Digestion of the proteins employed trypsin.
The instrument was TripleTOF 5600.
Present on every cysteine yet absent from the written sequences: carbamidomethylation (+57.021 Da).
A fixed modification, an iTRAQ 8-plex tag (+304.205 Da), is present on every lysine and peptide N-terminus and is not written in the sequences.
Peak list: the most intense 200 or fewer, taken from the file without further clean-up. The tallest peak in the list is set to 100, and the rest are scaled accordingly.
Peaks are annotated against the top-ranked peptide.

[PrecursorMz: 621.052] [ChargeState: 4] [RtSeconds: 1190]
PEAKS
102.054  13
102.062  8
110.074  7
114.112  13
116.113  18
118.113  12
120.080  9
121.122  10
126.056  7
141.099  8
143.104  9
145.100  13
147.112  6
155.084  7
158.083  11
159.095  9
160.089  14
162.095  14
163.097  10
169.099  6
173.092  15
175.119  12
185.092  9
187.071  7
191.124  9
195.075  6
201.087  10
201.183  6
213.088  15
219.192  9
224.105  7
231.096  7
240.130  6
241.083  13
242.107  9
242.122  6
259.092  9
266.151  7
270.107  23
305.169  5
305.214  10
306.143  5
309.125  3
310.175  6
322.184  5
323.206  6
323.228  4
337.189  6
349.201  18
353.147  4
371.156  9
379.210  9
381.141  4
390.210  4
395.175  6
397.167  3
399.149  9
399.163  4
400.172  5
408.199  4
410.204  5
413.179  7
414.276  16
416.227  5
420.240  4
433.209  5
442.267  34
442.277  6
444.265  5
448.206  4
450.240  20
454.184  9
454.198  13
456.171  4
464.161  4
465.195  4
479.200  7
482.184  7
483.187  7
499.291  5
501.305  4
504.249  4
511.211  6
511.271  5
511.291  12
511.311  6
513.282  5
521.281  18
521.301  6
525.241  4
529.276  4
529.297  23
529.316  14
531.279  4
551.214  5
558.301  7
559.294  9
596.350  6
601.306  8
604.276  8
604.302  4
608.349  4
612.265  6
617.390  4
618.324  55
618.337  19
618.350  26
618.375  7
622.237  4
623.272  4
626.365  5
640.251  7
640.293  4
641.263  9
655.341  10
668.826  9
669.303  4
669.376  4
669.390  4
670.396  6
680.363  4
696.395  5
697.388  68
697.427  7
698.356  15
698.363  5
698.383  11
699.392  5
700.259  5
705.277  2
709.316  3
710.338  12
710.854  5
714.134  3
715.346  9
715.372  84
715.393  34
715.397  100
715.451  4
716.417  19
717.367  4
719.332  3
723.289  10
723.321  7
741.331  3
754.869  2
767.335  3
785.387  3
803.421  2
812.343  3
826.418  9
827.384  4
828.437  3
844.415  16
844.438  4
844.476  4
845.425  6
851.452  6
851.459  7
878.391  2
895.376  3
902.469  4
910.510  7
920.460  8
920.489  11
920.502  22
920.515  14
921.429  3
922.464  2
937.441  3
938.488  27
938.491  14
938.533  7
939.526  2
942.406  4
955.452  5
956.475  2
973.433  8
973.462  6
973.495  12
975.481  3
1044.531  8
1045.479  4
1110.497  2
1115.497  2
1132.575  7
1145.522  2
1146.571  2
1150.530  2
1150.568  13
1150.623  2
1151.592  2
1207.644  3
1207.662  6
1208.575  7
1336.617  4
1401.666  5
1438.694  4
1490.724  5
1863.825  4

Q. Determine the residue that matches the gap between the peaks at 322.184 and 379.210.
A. The spacing of 57.026 matches glycine (G), whose residue mass is 57.021.

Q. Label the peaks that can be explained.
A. 175.119 y_1, 322.184 y_2, 379.210 y_3, 450.240 y_4, 521.281 y_5, 618.337 y_6, 715.393 y_7, 844.415 y_8, 973.462 y_9, 1044.531 y_10, 442.267 b_1, 529.297 b_2, 697.388 b_4, 349.201 b_4²⁺, 851.459 b_6, 938.491 b_7, 1150.568 b_9, 604.302 b_10²⁺, 1336.617 b_11, 668.826 b_11²⁺, 719.332 b_12²⁺, 754.869 b_13²⁺, 1863.825 b_16, 433.209 y_4-NH3, 504.249 y_5-NH3, 601.306 y_6-NH3, 698.356 y_7-NH3, 826.418 y_8-H2O, 827.384 y_8-NH3, 955.452 y_9-H2O, 511.291 b_2-H2O, 608.349 b_3-H2O, 920.489 b_7-H2O, 1132.575 b_9-H2O, 710.338 b_12-H2O²⁺, 1490.724 b_13-H2O, 414.276 a_1, 501.305 a_2, 669.390 a_4, 270.107 PDG internal, 399.149 PDGE internal, 511.211 PGSPDG internal, 102.054 immonium E, 110.074 immonium H, 114.112 reporter ion, 116.113 reporter ion, 118.113 reporter ion, 121.122 reporter ion, 845.425 y_8 isotope

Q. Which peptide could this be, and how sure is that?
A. {"HSPAPGSPDGETAEEPPAAGFR": 0.99}

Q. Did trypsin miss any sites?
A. Missed cleavages: none.

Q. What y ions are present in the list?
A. y1, y2, y3, y4, y5, y6, y7, y8, y9 and y10.